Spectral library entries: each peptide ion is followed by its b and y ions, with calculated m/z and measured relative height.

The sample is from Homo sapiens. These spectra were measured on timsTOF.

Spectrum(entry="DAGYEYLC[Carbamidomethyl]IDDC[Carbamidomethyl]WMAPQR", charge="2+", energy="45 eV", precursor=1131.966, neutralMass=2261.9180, x=np.array([400.230, 407.156, 471.267, 536.199, 602.308, 699.262, 788.387, 812.346, 948.418, 972.377, 1063.445, 1085.461, 1178.472, 1200.488, 1291.556, 1451.586, 1475.545, 1564.671, 1661.625]), rel_int=np.array([999, 240, 523, 240, 217, 403, 244, 283, 321, 128, 190, 321, 201, 112, 426, 364, 290, 178, 135]), ion=["y_3", "b_4", "y_4", "b_5", "y_5", "b_6", "y_6", "b_7", "y_7", "b_8", "y_8", "b_9", "y_9", "b_10", "y_10", "y_11", "b_12", "y_12", "b_13"])

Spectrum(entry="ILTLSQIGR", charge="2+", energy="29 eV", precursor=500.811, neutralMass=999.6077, x=np.array([227.175, 232.140, 328.223, 345.224, 473.283, 528.339, 560.315, 656.398, 673.399, 774.447, 887.531]), rel_int=np.array([90, 128, 91, 174, 116, 56, 430, 84, 212, 999, 133]), ion=["b_2", "y_2", "b_3", "y_3", "y_4", "b_5", "y_5", "b_6", "y_6", "y_7", "y_8"])

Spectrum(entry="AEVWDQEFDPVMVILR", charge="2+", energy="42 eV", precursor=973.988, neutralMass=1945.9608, x=np.array([288.203, 401.287, 486.235, 500.355, 601.262, 631.396, 729.320, 827.517, 858.363, 942.544, 1005.431, 1089.613, 1120.458, 1218.655, 1316.579, 1346.714, 1447.620, 1461.741, 1546.688]), rel_int=np.array([640, 627, 999, 163, 392, 424, 424, 705, 575, 189, 274, 411, 405, 359, 300, 353, 483, 189, 287]), ion=["y_2", "y_3", "b_4", "y_4", "b_5", "y_5", "b_6", "y_7", "b_7", "y_8", "b_8", "y_9", "b_9", "y_10", "b_11", "y_11", "b_12", "y_12", "b_13"])

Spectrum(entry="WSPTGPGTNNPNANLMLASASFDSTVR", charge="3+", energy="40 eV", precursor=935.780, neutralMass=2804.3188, x=np.array([274.119, 274.187, 375.235, 406.201, 462.267, 472.219, 520.754, 529.241, 577.294, 577.296, 642.816, 683.315, 699.358, 724.362, 756.380, 784.362, 811.394, 882.432, 897.446, 898.405, 954.468, 969.464, 1011.489, 1012.448, 1040.501, 1090.524, 1139.050, 1153.585, 1167.561, 1218.085, 1223.544, 1284.625, 1294.581, 1397.709, 1408.624, 1511.752, 1521.708, 1652.749]), rel_int=np.array([158, 155, 194, 329, 325, 233, 214, 404, 299, 309, 453, 240, 302, 937, 289, 240, 999, 542, 204, 171, 250, 447, 296, 214, 799, 174, 210, 536, 260, 260, 148, 177, 240, 135, 246, 214, 95, 158]), ion=["b_2", "y_2", "y_3", "y_7 2+", "y_4", "b_4", "y_10 2+", "b_5", "y_5", "y_11 2+", "y_12 2+", "b_7", "y_13 2+", "y_6", "y_14 2+", "b_8", "y_7", "y_8", "y_17 2+", "b_9", "y_18 2+", "y_9", "y_19 2+", "b_10", "y_10", "y_21 2+", "y_22 2+", "y_11", "y_23 2+", "y_24 2+", "b_12", "y_12", "b_13", "y_13", "b_14", "y_14", "b_15", "b_16"])

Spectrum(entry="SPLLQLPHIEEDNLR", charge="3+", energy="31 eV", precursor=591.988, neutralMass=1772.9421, x=np.array([298.176, 402.246, 411.260, 513.254, 517.273, 539.319, 561.781, 618.323, 646.315, 652.403, 682.352, 738.894, 775.358, 795.436, 843.962, 888.442, 1025.501, 1122.554]), rel_int=np.array([693, 255, 671, 809, 518, 999, 635, 977, 211, 868, 656, 613, 387, 795, 671, 715, 707, 401]), ion=["b_3", "y_3", "b_4", "y_8 2+", "y_4", "b_5", "y_9 2+", "y_10 2+", "y_5", "b_6", "y_11 2+", "y_12 2+", "y_6", "y_13 2+", "y_14 2+", "y_7", "y_8", "y_9"])

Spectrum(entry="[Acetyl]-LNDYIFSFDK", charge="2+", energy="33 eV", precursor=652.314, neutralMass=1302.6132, x=np.array([270.145, 385.172, 409.208, 496.240, 548.235, 643.309, 661.319, 756.393, 919.456, 1034.483, 1148.526]), rel_int=np.array([160, 597, 500, 351, 574, 948, 269, 999, 281, 300, 597]), ion=["b_2", "b_3", "y_3", "y_4", "b_4", "y_5", "b_5", "y_6", "y_7", "y_8", "y_9"])